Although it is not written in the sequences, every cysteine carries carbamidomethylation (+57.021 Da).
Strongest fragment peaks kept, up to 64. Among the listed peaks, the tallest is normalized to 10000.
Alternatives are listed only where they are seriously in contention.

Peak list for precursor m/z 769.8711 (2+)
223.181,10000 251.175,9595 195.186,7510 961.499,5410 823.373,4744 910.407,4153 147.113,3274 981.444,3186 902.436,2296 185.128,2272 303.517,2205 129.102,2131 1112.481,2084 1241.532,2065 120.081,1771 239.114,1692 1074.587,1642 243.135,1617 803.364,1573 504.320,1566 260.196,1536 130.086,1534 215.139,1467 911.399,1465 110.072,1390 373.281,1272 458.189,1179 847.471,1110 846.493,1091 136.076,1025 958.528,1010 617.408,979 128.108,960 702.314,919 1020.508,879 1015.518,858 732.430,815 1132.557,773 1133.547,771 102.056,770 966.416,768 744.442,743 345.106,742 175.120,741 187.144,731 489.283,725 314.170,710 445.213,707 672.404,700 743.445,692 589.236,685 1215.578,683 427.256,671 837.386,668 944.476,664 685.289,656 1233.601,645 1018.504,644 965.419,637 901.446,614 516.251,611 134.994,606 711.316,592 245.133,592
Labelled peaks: y1 +R = 175.120, y6 = 823.373, y7 +S = 910.407, y8 +A = 981.444, y9 +M = 1112.481, y10 +E = 1241.532, b2 +LA = 185.128, b4 +IE = 427.256, imm. E = 102.056, imm. F = 120.081
First choice: LAIEMASPFGW[+31.9898]ER (very likely)
PTMs: dioxidation on W11 | Formula: C69H103N17O21S | Explained intensity: 21% | Backbone bonds with an ion: 7 of 12 | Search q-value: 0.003 | Observed mass: 1537.728 Da | Stretches of unproven order: L1-A2, P8-E12

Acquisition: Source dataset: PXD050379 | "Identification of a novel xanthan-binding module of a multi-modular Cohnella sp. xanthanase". This sample is of Cohnella sp. origin. Recorded for this sample: strain: 56 VKM B-36720; genome: JAZDQE000000000; material: culture supernatant (secretome); extract: in-gel tryptic digest. Proteolysis: trypsin. Instrument and fragmentation method: Q Exactive HF, HCD.